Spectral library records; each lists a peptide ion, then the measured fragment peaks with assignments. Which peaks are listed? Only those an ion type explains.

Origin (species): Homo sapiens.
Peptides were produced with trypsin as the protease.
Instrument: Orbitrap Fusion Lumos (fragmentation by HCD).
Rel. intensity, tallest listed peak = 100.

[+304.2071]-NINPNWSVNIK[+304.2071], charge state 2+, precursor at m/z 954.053
305.214=20.3 <tag ion>
391.262=5.5 <a1>
419.257=60.3 <b1>
451.320=64.6 <y1>
504.346=18.5 <a2>
532.341=36.1 <b2>
564.404=22.9 <y2>
618.389=13.8 <a3>
646.384=100.0 <b3>
678.447=57.3 <y3>
698.325=5.6 <int PNWSVN>
743.437=7.1 <b4>
777.516=16.7 <y4>
857.480=30.2 <b5>
864.547=33.5 <y5>
945.541=32.7 <p-NH3 2+>
1015.565=11.6 <a6>
1043.559=23.4 <b6>
1050.626=19.2 <y6>
1130.591=14.2 <b7>
1164.670=6.2 <y7>
1211.650=11.3 <b8-H2O>
1229.661=14.4 <b8>
1244.699=6.8 <y8-NH3>
1261.723=63.6 <y8>
1343.702=15.6 <b9>
1375.766=13.5 <y9>
1456.787=11.8 <b10>
Confidence: high, 99%

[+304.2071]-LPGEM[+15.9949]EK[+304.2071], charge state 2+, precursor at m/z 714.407
284.124=1.7 <int PGE>
305.214=18.0 <tag ion>
390.303=31.7 <a1>
418.298=94.6 <b1>
431.159=1.6 <int PGEM[+15.9949]>
451.320=13.9 <y1>
473.762=4.7 <y6-CH4SO 2+>
505.761=13.8 <y6 2+>
515.352=1.1 <b2>
560.201=2.1 <int PGEM[+15.9949]E>
562.352=1.2 <y2-H2O>
572.373=1.7 <b3>
580.363=8.1 <y2>
663.400=10.2 <y3-CH4SO>
673.417=3.1 <a4>
682.408=100.0 <p-CH4SO 2+>
701.416=6.4 <b4>
705.401=2.0 <p-H2O 2+>
727.398=3.6 <y3>
784.453=1.4 <b5-CH4SO>
792.443=1.5 <y4-CH4SO>
848.452=1.0 <b5>
849.464=4.2 <y5-CH4SO>
913.466=1.8 <y5>
913.493=1.9 <b6-CH4SO>
946.516=97.1 <y6-CH4SO>
977.496=1.8 <b6>
992.505=2.7 <y6-H2O>
1010.515=48.5 <y6>
Confidence: high, 99%

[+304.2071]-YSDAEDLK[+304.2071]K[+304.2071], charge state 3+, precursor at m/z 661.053
136.076=7.6 <Y immonium>
305.214=36.4 <tag ion>
440.283=10.6 <a1>
442.315=10.2 <y2 2+>
451.320=100.0 <y1>
468.278=30.4 <b1>
498.857=63.0 <y3 2+>
555.310=9.4 <b2>
556.371=16.4 <y4 2+>
655.049=6.2 <p-H2O 3+>
656.410=39.0 <y6 2+>
670.337=58.7 <b3>
713.923=5.3 <y7 2+>
741.375=12.1 <b4>
757.439=28.7 <y8 2+>
765.919=20.3 <b8 2+>
870.417=18.9 <b5>
883.622=9.6 <y2>
985.443=75.0 <b6>
996.707=11.0 <y3>
1098.527=20.2 <b7>
1111.733=6.0 <y4>
1513.869=5.6 <y8>
Confidence: high, 99%

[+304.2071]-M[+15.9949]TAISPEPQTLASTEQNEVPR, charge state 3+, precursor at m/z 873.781
175.119=9.8 <y1>
272.171=57.3 <y2>
309.155=49.7 <int PQT-H2O>
314.134=9.0 <int SPE>
327.166=24.8 <int PQT>
371.240=21.2 <y3>
452.250=13.8 <b1>
553.297=12.4 <b2>
560.337=7.8 <b3-CH4SO>
614.325=11.9 <y5>
624.334=35.1 <b3>
673.420=19.0 <b4-CH4SO>
737.418=52.8 <b4>
742.384=18.0 <y6>
760.452=21.5 <b5-CH4SO>
785.397=6.7 <y14 2+>
806.440=15.7 <b5-H2O>
824.451=81.1 <b5>
871.427=16.6 <y7>
972.474=31.2 <y8>
986.547=36.1 <b7-CH4SO>
1022.552=10.9 <a7>
1050.546=100.0 <b7>
1059.505=89.4 <y9>
1112.532=7.9 <y10-H2O>
1130.542=90.0 <y10>
1243.627=35.4 <y11>
1344.674=31.7 <y12>
1569.786=16.8 <y14>
Confidence: high, 99%

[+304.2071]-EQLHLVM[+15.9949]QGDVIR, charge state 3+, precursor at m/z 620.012
110.071=81.4 <H immonium>
175.119=19.8 <y1>
223.155=5.3 <int LH-CO>
251.150=7.5 <int LH>
271.176=3.3 <y2-NH3>
288.203=3.7 <y2>
305.214=7.1 <tag ion>
387.271=20.7 <y3>
406.733=87.2 <b4 2+>
434.257=16.0 <b1>
463.275=25.4 <b5 2+>
512.809=8.4 <b6 2+>
534.321=3.1 <a2>
559.319=12.2 <y5>
562.316=49.9 <b2>
586.327=2.7 <b7 2+>
586.828=3.4 <b7 2+ isotope>
598.677=10.1 <p-CH4SO 3+>
599.012=13.7 <p-CH4SO 3+ isotope>
614.341=3.8 <p-NH3 3+>
647.405=15.7 <a3>
670.352=6.9 <y6-NH3>
675.399=100.0 <b3>
687.378=13.9 <y6>
736.378=3.1 <b10 2+>
736.882=4.5 <b10 2+ isotope>
770.415=45.6 <y7-CH4SO>
784.463=3.0 <a4>
812.457=10.1 <b4>
834.413=10.9 <y7>
869.483=52.5 <y8-CH4SO>
925.543=3.0 <b5>
933.481=14.2 <y8>
982.566=37.0 <y9-CH4SO>
1046.564=8.1 <y9>
1119.625=12.1 <y10-CH4SO>
Confidence: high, 99%